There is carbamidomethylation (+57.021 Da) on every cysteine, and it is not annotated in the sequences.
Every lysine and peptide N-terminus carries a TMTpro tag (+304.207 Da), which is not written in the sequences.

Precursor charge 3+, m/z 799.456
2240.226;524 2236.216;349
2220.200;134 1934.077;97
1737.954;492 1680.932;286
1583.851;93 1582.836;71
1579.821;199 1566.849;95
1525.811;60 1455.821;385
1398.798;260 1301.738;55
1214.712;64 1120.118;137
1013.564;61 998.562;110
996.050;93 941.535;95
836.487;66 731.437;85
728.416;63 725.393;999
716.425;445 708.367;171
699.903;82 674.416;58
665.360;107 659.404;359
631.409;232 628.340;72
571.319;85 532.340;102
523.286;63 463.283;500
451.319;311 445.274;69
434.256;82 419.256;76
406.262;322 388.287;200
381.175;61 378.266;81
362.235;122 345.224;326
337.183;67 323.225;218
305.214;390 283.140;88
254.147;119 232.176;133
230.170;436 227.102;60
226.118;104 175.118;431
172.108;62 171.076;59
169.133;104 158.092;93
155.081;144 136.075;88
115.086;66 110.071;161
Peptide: TGPVGPQGPSGKPGPEGLR
Assignment confidence: very high, 99%
Elemental formula: C93[13C]14H176N26[15N]4O31 | Theoretical neutral mass: 2395.3469 Da | Bond coverage: 13 of 18 | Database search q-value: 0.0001 | Species: Mus musculus | Stretches of unproven order: P3-V4, P6-Q7, G11-K12, P15-E16, G17-L18
Fragment assignments: int. GP at 155.081 | y1-NH3 at 158.092 | y1 at 175.118 | int. PQ at 226.118 | int. PE at 227.102 | int. GPQ at 283.140 | tag ion at 305.214 | y3 at 345.224 | a1 at 378.266 | int. PGPE at 381.175 | b1 at 406.262 | b2-H2O at 445.274 | b2 at 463.283 | a3 at 532.340 | y5 at 571.319 | y6 at 628.340 | a4 at 631.409 | b4 at 659.404 | int. PSGK at 674.416 | y11++ at 699.903 | y7-NH3 at 708.367 | b5 at 716.425 | y7 at 725.393 | y12++ at 728.416 | b12++ at 836.487 | b7 at 941.535 | y18++ at 996.050 | b8 at 998.562 | y9 at 1214.712 | y10 at 1301.738 | y11 at 1398.798 | y12 at 1455.821 | y13-NH3 at 1566.849 | y14 at 1680.932 | y15 at 1737.954 | y17 at 1934.077

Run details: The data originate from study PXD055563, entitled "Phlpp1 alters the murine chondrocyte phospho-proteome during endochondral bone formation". The sample was prepared from Mus musculus. Proteolytic enzyme: trypsin. The measurements were made on Orbitrap Fusion Lumos.